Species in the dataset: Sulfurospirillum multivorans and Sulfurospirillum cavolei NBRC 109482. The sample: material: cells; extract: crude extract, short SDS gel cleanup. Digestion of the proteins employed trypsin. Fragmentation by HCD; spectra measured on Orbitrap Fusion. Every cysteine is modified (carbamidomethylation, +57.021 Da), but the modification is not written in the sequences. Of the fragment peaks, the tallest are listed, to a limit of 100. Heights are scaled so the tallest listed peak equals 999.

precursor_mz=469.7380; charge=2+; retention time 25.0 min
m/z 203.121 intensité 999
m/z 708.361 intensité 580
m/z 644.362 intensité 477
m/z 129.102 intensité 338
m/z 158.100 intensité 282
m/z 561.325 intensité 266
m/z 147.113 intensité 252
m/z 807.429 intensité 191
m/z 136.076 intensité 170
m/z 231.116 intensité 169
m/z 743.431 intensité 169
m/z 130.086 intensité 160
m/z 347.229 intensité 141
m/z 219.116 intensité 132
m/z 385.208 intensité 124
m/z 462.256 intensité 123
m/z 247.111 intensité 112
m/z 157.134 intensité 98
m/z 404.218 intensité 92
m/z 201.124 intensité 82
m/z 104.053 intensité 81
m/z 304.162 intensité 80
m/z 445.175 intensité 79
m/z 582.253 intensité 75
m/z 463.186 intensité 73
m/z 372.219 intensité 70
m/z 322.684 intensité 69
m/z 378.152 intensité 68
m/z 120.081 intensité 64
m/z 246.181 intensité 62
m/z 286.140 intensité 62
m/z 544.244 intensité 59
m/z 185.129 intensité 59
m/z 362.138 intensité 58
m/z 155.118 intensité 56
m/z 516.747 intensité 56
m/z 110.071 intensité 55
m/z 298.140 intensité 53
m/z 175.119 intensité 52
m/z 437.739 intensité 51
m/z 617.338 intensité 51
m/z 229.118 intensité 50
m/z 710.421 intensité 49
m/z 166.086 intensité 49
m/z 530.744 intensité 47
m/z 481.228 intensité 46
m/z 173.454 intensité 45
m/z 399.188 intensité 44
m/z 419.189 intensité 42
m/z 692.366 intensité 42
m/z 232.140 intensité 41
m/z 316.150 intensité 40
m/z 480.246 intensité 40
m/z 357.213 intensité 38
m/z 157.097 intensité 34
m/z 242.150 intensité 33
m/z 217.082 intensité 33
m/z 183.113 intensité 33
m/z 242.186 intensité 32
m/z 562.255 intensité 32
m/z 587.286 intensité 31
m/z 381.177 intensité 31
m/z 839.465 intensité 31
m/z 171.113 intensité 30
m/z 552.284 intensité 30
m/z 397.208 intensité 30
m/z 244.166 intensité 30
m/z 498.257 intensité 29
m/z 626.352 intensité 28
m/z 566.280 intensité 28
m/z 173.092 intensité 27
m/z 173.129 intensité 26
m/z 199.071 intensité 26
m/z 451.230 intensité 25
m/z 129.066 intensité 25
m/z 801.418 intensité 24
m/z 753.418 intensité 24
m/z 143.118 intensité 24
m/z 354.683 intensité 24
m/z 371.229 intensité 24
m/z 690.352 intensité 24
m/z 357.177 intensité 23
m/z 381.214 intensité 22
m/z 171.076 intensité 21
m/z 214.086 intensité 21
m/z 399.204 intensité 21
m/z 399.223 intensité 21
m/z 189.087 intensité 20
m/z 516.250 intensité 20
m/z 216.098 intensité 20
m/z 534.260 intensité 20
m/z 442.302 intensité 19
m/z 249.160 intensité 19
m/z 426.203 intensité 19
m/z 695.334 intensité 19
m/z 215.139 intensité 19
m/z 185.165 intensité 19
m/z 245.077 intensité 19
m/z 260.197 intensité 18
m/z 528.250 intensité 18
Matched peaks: 147.113 = y1 +K | 246.181 = y2 +V | 347.229 = y3 +T | 462.256 = y4 +D | 561.325 = y5 +V | 708.361 = y6 +M(+15.99) | 354.683 = y6++ | 807.429 = y7 +V | 404.218 = y7++ | 231.116 = b2 +MV | 378.152 = b3 +M(+15.99) | 129.102 = y1-H2O | 130.086 = y1-NH3 | 644.362 = y6-CH4SO | 690.352 = y6-H2O | 322.684 = y6-CH4SO++ | 743.431 = y7-CH4SO | 372.219 = y7-CH4SO++ | 528.250 = b5-CH4SO | 203.121 = a2 | 437.739 = p-CH4SO++ | 173.129 = TV-CO internal | 183.113 = TV-H2O internal | 189.087 = DT-CO internal | 199.071 = DT-H2O internal | 201.124 = TV internal | 217.082 = DT internal | 219.116 = VM(+15.99)-CO internal | 247.111 = VM(+15.99) internal | 298.140 = VDT-H2O internal | 316.150 = VDT internal | 362.138 = M(+15.99)VD internal | 463.186 = M(+15.99)VDT internal | 104.053 = imm M
First choice: MVM(+15.99)VDTVK 99%
Formula: C39H71N9O13S2; Precursor error: +0.2 ppm; Intensity explained: 64%; Backbone bonds with an ion: 7 of 7; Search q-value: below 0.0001; Source protein: Manganese/zinc/iron chelate uptake transporter (MZT) family, periplasmic-binding protein (SMUL_0188, A0AA86DYA4); Species: Sulfurospirillum multivorans; Measured neutral mass: 937.461 Da; Order taken from the database: none